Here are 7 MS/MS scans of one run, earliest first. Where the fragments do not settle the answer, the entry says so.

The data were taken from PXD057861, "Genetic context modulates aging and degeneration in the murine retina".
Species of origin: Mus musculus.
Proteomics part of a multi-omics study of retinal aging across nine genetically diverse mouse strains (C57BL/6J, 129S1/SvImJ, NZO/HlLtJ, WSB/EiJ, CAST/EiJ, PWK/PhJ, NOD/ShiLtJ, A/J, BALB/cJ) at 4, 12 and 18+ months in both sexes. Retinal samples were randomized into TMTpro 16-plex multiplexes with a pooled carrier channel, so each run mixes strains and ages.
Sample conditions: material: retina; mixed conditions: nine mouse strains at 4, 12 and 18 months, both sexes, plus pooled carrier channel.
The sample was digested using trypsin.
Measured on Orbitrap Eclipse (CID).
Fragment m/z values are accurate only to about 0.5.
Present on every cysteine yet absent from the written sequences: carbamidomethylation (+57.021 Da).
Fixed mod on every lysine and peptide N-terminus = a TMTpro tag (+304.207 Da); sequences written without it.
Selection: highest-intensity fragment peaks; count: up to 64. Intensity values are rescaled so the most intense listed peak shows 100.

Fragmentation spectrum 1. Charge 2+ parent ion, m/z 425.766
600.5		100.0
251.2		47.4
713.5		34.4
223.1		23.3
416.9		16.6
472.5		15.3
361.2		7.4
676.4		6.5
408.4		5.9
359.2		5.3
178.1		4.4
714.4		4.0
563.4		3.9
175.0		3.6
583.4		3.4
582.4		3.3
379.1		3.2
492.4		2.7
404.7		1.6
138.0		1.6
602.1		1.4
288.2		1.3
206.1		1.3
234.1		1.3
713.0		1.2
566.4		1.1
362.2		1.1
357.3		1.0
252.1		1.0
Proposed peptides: no confident match
Observed mass: 849.517 Da

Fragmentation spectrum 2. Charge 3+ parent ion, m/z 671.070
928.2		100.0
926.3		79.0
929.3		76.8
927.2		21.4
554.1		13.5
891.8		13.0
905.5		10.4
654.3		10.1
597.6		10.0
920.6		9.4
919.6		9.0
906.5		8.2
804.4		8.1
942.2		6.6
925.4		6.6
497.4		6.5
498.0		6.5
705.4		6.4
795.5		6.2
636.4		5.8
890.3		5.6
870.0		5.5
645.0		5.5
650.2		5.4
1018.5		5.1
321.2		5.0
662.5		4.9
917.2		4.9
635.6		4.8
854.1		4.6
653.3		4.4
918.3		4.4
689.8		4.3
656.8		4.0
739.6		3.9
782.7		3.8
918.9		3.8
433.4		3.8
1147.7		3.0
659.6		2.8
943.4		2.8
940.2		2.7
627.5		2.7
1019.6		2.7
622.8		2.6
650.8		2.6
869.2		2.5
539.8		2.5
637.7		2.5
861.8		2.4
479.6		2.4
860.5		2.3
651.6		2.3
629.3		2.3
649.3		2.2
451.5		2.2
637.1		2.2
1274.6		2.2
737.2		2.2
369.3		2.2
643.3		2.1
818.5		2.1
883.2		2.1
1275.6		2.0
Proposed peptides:
1) KQQISLATQMVR (prob. 98%)
Theoretical neutral mass: 2010.1905 Da
Explained intensity: 13%
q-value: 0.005
Observed mass: 2010.188 Da
Peak labels: 705.4 is y6 | 818.5 is y7 | 905.5 is y8 | 1018.5 is y9 | 1274.6 is y11 | 554.1 is b4 2+ | 597.6 is b5 2+ | 654.3 is b6 2+ | 804.4 is b9 2+ | 1019.6 is y9 isotope | 1275.6 is y11 isotope

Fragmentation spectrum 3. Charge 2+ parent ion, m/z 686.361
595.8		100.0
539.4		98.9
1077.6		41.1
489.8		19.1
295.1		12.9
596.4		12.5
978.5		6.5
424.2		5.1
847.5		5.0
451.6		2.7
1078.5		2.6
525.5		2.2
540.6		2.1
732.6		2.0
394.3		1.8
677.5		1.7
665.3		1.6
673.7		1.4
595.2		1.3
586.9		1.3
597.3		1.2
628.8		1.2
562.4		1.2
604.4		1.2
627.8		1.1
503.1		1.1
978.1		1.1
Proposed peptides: no reliable match
Observed mass: 1370.707 Da

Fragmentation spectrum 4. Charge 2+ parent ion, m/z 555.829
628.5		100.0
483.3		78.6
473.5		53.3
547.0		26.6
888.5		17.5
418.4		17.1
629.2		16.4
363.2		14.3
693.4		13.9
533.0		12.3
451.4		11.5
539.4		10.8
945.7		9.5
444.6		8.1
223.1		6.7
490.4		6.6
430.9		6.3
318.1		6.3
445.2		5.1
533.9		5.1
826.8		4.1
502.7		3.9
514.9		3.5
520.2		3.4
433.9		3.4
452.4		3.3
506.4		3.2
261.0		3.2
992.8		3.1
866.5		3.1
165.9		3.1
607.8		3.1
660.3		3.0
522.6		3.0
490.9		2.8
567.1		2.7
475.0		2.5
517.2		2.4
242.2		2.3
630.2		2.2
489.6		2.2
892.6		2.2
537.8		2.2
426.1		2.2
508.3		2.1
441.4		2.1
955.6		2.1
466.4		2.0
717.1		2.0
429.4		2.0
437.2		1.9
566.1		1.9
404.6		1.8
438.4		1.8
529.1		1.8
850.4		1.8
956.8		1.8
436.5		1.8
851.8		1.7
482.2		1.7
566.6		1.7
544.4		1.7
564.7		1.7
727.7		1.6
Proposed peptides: no reliable match
Observed mass: 1109.643 Da

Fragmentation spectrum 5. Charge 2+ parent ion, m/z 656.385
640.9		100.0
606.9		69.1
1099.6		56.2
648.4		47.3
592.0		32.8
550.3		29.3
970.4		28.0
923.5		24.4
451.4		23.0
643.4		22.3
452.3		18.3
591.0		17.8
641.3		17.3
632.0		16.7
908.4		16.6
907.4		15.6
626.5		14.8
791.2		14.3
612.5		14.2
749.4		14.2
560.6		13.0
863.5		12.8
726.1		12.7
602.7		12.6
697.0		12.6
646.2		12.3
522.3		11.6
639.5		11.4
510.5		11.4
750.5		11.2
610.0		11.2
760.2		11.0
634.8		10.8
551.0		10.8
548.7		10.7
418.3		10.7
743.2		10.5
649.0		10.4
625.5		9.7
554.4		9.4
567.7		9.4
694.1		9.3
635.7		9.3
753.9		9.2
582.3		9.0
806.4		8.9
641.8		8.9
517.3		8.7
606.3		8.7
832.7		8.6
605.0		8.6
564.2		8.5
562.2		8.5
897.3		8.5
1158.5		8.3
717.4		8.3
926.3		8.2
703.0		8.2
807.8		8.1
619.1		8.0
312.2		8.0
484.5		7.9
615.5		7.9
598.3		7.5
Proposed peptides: none found
Observed mass: 1310.755 Da

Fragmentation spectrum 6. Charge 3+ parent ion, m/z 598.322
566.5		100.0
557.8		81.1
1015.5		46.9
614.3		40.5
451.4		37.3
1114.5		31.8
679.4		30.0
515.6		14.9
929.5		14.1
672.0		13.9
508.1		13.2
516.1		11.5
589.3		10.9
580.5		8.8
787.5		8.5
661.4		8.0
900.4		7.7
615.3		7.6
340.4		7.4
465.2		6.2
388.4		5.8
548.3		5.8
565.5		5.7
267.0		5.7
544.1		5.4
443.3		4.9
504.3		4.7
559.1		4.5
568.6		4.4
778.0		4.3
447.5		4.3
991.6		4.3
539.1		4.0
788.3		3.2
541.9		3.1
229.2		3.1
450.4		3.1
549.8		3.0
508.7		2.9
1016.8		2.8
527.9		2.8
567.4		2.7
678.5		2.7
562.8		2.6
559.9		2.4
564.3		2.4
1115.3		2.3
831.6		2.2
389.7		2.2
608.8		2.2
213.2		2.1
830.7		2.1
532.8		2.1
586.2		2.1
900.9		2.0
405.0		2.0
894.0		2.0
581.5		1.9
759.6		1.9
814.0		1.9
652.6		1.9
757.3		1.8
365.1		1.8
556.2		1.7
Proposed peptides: none found
Observed mass: 1791.944 Da

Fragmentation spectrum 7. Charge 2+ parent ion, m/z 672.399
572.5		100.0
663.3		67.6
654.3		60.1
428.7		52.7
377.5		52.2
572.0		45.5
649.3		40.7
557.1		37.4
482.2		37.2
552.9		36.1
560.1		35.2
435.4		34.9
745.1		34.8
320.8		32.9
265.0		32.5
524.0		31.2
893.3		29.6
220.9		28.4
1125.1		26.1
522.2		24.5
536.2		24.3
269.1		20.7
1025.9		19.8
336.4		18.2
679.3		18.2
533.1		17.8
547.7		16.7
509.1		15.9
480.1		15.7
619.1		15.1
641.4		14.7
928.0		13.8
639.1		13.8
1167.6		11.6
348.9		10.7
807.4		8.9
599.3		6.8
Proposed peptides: no peptide assigned
Observed mass: 1342.783 Da